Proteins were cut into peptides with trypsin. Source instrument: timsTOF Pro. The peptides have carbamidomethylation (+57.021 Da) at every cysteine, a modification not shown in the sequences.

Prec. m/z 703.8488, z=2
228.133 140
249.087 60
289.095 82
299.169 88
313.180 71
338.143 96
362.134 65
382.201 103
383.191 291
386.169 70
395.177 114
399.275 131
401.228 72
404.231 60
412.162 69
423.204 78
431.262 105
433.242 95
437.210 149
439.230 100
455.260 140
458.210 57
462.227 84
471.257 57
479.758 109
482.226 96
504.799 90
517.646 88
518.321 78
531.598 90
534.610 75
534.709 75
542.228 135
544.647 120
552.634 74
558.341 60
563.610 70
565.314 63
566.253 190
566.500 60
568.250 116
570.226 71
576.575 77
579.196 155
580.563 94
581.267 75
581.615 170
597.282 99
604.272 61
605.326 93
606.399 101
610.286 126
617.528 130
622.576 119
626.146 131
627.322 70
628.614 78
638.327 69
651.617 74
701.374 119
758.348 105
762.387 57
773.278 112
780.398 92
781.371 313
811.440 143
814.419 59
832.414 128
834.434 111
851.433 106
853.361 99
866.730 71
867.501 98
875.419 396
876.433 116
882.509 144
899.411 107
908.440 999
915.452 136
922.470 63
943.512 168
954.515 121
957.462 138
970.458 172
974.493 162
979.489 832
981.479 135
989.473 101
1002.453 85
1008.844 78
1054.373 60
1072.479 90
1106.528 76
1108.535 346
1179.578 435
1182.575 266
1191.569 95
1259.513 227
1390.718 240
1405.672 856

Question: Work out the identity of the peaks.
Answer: 908.440 = y8; 979.489 = y9; 1179.578 = y11; 1108.535 = y10; 566.253 = y4; 437.210 = y3; 228.133 = b2; 610.286 = b7-NH3; 851.433 = y7; 482.226 = b5-NH3; 780.398 = y6; 299.169 = b3; 386.169 = internal-NAEA; 627.322 = b7; 762.387 = y6-H2O

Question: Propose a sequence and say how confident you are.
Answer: LNAEAGATIEFDR
Confidence in the match: 0.99
Close rivals: none found

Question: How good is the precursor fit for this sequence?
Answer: m/z calculated: 703.8492. Resulting error: -0.5 ppm.

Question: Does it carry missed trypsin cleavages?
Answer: No, none.

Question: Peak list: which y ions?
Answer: y3, y4, y6, y7, y8, y9, y10 and y11.

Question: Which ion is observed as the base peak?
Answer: The peak at m/z 908.440 is the ion y8, which here means the last 8 residues (GATIEFDR), charge 1+.